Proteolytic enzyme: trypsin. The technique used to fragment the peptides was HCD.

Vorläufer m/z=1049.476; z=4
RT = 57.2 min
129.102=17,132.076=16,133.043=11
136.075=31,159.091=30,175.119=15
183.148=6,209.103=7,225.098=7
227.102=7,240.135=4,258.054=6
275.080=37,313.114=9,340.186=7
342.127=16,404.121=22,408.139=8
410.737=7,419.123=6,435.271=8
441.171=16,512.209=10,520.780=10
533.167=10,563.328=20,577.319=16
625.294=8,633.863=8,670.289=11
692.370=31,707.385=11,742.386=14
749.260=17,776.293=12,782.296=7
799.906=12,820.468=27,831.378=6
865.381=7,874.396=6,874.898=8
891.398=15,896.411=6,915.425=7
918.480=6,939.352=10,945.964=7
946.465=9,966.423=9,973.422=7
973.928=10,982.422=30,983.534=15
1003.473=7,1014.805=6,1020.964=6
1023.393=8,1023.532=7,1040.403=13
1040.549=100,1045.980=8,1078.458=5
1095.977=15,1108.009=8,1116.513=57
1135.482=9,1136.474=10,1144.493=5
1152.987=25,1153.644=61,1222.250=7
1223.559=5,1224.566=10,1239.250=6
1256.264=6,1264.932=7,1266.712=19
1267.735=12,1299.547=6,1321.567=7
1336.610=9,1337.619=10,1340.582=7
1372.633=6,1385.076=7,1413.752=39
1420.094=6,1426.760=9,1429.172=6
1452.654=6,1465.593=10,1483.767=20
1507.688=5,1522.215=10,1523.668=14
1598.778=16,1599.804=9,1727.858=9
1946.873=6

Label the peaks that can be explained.
175.119 y(1), 435.271 y(3), 563.328 y(4), 692.370 y(5), 820.468 y(6), 410.737 y(6)++, 983.534 y(7), 1040.549 y(8), 520.780 y(8)++, 1153.644 y(9), 577.319 y(9)++, 1266.712 y(10), 633.863 y(10)++, 1426.760 y(11), 1483.767 y(12), 742.386 y(12)++, 1598.778 y(13), 799.906 y(13)++, 1727.858 y(14), 945.964 y(15)++, 1003.473 y(16)++, 1116.513 y(18)++, 1224.566 y(20)++, 1336.610 y(22)++, 891.398 y(22)+++, 1014.805 y(25)+++, 1020.964 y(33)++++, 275.080 b(2), 404.121 b(3), 533.167 b(4), 776.293 b(6), 939.352 b(7), 1040.403 b(8), 670.289 b(10)++, 1452.654 b(11), 1523.668 b(12), 874.396 b(14)++, 982.422 b(16)++, 1152.987 b(19)++, 1385.076 b(23)++, 1023.532 y(8)-NH3, 1108.009 y(18)-NH3++, 258.054 b(2)-NH3, 1135.482 b(9)-H2O, 1136.474 b(9)-NH3, 1321.567 b(10)-H2O, 865.381 b(14)-H2O++, 973.422 b(16)-H2O++, 973.928 b(16)-NH3++, 1144.493 b(19)-NH3++, 209.103 internal AH, 225.098 internal HS, 227.102 internal PE, 342.127 internal DPE, 408.139 internal EDY, 419.123 internal C[Carbamidomethyl]EE, 441.171 internal HSTD, 749.260 internal PEDYED, 133.043 imm C(cam), 136.075 imm Y, 159.091 imm W, 874.898 b(14)++ iso1, 946.465 y(15)++ iso1

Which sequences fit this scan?
NC[Carbamidomethyl]EEKDYTIWLAHSTDPEDYEDGC[Carbamidomethyl]ILGYKEQFLR (confidence 0.99)